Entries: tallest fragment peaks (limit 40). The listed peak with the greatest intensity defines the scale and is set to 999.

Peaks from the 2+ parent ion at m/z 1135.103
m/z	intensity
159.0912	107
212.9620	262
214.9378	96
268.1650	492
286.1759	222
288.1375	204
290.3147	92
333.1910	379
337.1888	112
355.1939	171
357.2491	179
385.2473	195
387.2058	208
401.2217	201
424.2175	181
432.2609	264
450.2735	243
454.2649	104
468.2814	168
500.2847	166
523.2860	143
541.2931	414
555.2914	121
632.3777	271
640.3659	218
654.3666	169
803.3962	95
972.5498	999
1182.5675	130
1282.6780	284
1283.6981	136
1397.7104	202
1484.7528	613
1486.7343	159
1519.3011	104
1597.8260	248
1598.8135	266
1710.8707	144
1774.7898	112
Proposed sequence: ATLVC[+71.0371]LISDFYPGSVTVVWK, probability 99%
Monoisotopic mass: 2268.1864 Da
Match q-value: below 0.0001
Observed mass: 2268.191 Da
Stretches of unproven order: A1-L3, C5-L6, F10-Y11, P12-V15, T16-V17, W19-K20
Ion assignments: 159.0912 = W immonium | 268.1650 = b3-H2O | 286.1759 = b3 | 288.1375 = internal C[+71.0371]L | 333.1910 = y2 | 357.2491 = a4 | 385.2473 = b4 | 387.2058 = internal LVC[+71.0371] | 401.2217 = internal C[+71.0371]LI | 432.2609 = y3 | 632.3777 = y5 | 654.3666 = b6-H2O | 972.5498 = y9 | 1282.6780 = y11 | 1397.7104 = y12 | 1484.7528 = y13 | 1597.8260 = y14

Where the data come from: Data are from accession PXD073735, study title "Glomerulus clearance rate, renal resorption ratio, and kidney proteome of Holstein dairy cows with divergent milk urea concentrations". The specimen is from Bos taurus. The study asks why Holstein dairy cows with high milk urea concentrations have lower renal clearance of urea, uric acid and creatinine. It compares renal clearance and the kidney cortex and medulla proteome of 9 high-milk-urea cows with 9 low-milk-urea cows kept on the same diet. Protease for the digest: trypsin. MS used: Q Exactive HF.